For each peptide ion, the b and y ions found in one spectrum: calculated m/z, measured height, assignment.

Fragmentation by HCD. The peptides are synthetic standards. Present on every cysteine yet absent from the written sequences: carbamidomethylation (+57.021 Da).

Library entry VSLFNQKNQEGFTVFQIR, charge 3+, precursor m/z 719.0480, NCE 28
175.119 <242>(y1)  187.108 <272>(b2)  288.203 <91>(y2)  300.192 <91>(b3)  416.262 <182>(y3)
447.260 <61>(b4)  466.253 <61>(b8(2+))  530.283 <91>(b9(2+))  561.303 <91>(b5)  563.330 <999>(y4)
594.804 <121>(b10(2+))  612.822 <91>(y10(2+))  623.315 <61>(b11(2+))  689.362 <61>(b6)  733.891 <212>(y12(2+))
747.373 <61>(b13(2+))  763.446 <969>(y6)  797.920 <91>(y13(2+))  817.457 <30>(b7)  854.942 <363>(y14(2+))
910.515 <242>(y7)  928.476 <484>(y15(2+))  931.500 <61>(b8)  967.536 <818>(y8)  985.018 <212>(y16(2+))
1028.534 <212>(y17(2+))  1096.579 <242>(y9)  1188.601 <30>(b10)  1224.637 <121>(y10)  1245.622 <30>(b11)
1338.680 <121>(y11)  1392.691 <30>(b12)

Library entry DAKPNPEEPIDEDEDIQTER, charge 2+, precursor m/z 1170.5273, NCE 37
175.119 <250>(y1)  187.071 <20>(b2)  304.162 <70>(y2)  315.166 <60>(b3)  405.209 <140>(y3)
412.219 <100>(b4)  526.262 <110>(b5)  533.268 <180>(y4)  646.352 <809>(y5)  730.331 <80>(y12(2+))
752.357 <30>(b7)  761.379 <200>(y6)  881.400 <90>(b8)  890.421 <430>(y7)  907.900 <100>(y15(2+))
1005.448 <240>(y8)  1134.491 <470>(y9)  1249.518 <280>(y10)  1362.602 <90>(y11)  1459.655 <999>(y12)
1588.697 <130>(y13)  1717.740 <40>(y14)  1814.793 <250>(y15)

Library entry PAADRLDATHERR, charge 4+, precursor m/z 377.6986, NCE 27
166.114 <50>(y2(2+))  169.097 <20>(b2)  175.119 <30>(y1)  385.207 <190>(y6(2+))  423.553 <10>(y10(3+))
442.720 <20>(y7(2+))  445.225 <10>(b12(3+))  447.232 <320>(y11(3+))  456.233 <20>(b9(2+))  470.911 <999>(y12(3+))
499.262 <10>(y8(2+))

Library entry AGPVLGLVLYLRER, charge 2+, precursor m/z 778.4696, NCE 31
175.119 <999>(y1)  325.187 <500>(b4)  714.440 <999>(y12(2+))  1118.668 <999>(y9)

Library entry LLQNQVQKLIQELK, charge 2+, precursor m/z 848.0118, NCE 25
260.197 <666>(y2)  517.298 <666>(y4)  718.417 <666>(b12(2+))  734.928 <999>(y12(2+))  1178.726 <666>(b10)

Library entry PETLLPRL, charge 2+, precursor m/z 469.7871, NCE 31
132.102 <60>(y1)  227.103 <340>(b2)  328.150 <160>(b3)  385.256 <270>(y3)  404.240 <50>(b7(2+))
441.234 <50>(b4)  498.340 <270>(y4)  611.424 <260>(y5)  712.472 <999>(y6)  841.514 <709>(y7)

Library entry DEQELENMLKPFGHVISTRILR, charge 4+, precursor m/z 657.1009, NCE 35
175.119 <160>(y1)  245.077 <320>(b2)  288.203 <20>(y2)  373.135 <100>(b3)  373.238 <10>(y6(2+))
429.780 <10>(y7(2+))  465.945 <120>(y12(3+))  479.314 <20>(y8(2+))  502.178 <60>(b4)  508.644 <70>(y13(3+))
547.843 <30>(y9(2+))  576.354 <70>(y10(2+))  590.019 <40>(y15(3+))  628.033 <140>(y16(3+))  649.888 <60>(y11(2+))
671.047 <170>(y17(3+))  698.415 <999>(y12(2+))  708.742 <210>(y18(3+))  751.756 <180>(y19(3+))  762.462 <220>(y13(2+))
794.442 <60>(y20(3+))  819.004 <140>(y14(2+))  884.524 <60>(y15(2+))  941.546 <60>(y16(2+))  1006.067 <40>(y17(2+))
1062.609 <20>(y18(2+))

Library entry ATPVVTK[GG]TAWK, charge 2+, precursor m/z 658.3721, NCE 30
147.113 <60>(y1)  173.092 <70>(b2)  270.145 <20>(b3)  333.192 <60>(y2)  369.213 <30>(b4)
404.229 <30>(y3)  468.282 <20>(b5)  474.269 <20>(y7(2+))  505.277 <70>(y4)  523.803 <10>(y8(2+))
572.330 <999>(y9(2+))  622.854 <40>(y10(2+))  747.415 <80>(y5)  811.467 <40>(b7)  848.462 <280>(y6)
947.531 <460>(y7)  1046.599 <100>(y8)  1143.652 <130>(y9)